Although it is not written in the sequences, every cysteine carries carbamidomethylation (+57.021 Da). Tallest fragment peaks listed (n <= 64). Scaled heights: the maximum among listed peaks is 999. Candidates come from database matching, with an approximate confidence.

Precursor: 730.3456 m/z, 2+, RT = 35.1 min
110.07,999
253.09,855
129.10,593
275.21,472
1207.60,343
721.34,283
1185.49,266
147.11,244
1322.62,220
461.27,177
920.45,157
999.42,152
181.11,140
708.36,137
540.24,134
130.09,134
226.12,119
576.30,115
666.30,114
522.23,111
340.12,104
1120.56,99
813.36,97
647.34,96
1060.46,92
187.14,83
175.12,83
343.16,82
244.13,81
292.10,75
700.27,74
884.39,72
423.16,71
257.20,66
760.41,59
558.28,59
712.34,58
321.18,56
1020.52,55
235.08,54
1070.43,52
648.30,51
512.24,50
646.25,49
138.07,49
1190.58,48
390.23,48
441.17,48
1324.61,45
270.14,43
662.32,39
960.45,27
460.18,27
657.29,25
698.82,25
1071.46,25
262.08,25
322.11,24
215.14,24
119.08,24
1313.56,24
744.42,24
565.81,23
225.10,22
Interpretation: HDSTVCLADADKK - very strong
Modifications: only the fixed ones
Formula: C59H98N18O23S
Calculated monoisotopic mass: 1458.6773 Da
Matched intensity: 80%
Protein: Actin-related protein 2/3 complex subunit 1B (ARPC1B, O15143)
Protein positions: 222-234
Taxon: Homo sapiens
Observed mass: 1458.677 Da
Residues whose order the peaks leave open: none
Identified fragments:
ion	m/z
H immonium	110.07
b2	253.09
y1-H2O	129.10
y2	275.21
y11	1207.60
precursor-H2O 2+	721.34
b11	1185.49
y1	147.11
y12	1322.62
y4	461.27
y8	920.45
b9	999.42
b5	540.24
y1-NH3	130.09
y5	576.30
b5-H2O	522.23
b3	340.12
y10	1120.56
b7	813.36
y6	647.34
int. DK	244.13
b6	700.27
b8	884.39
b4-H2O	423.16
y2-H2O	257.20
y7	760.41
y5-H2O	558.28
b2-H2O	235.08
a5	512.24
y11-NH3	1190.58
y3	390.23
b4	441.17
int. CLAD	460.18
b12 2+	657.29
b3-H2O	322.11
a2	225.10

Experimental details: Organism: Homo sapiens. Sample details: material: peripheral blood mononuclear cell nuclear extract; treatment: none (nuclear proteome); extract: nuclear extract, FASP digest; method: label-free, UPS2 spike-in. For these spectra the fragmentation method was HCD.